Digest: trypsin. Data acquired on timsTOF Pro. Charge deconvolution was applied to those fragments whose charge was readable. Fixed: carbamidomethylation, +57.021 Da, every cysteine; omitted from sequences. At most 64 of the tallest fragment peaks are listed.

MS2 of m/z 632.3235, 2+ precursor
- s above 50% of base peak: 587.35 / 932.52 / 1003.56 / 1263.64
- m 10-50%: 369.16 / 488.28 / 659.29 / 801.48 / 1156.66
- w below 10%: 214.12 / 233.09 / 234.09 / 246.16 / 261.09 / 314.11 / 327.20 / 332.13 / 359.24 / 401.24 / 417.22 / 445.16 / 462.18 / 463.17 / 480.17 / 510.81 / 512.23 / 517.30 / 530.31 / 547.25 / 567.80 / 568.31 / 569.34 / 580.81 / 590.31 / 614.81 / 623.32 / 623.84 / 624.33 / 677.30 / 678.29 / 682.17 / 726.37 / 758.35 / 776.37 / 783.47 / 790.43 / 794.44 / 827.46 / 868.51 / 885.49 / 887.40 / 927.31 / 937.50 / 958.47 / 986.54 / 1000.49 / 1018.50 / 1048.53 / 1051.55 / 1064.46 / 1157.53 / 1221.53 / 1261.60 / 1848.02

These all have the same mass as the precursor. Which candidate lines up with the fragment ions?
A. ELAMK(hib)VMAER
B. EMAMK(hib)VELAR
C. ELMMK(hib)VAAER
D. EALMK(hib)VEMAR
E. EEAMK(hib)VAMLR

Answer: B, EMAMK(hib)VELAR. b and y ion matches: 1 for A, 15 for B, 1 for C, 3 for D and 1 for E.

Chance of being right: 90%
Matched peaks: 233.09 is a2 | 246.16 is y2 | 261.09 is b2 | 314.11 is b3-H2O | 332.13 is b3 | 359.24 is y3 | 401.24 is y6(2+) | 445.16 is b4-H2O | 463.17 is b4 | 488.28 is y4 | 567.80 is y9(2+) | 569.34 is y5-H2O | 587.35 is y5 | 623.32 is precursor-H2O(2+) | 659.29 is b5-H2O | 677.30 is b5 | 758.35 is b6-H2O | 776.37 is b6 | 783.47 is y6-H2O | 801.48 is y6 | 887.40 is b7-H2O | 932.52 is y7 | 986.54 is y8-NH3 | 1000.49 is b8-H2O | 1003.56 is y8 | 1018.50 is b8 | 1263.64 is precursor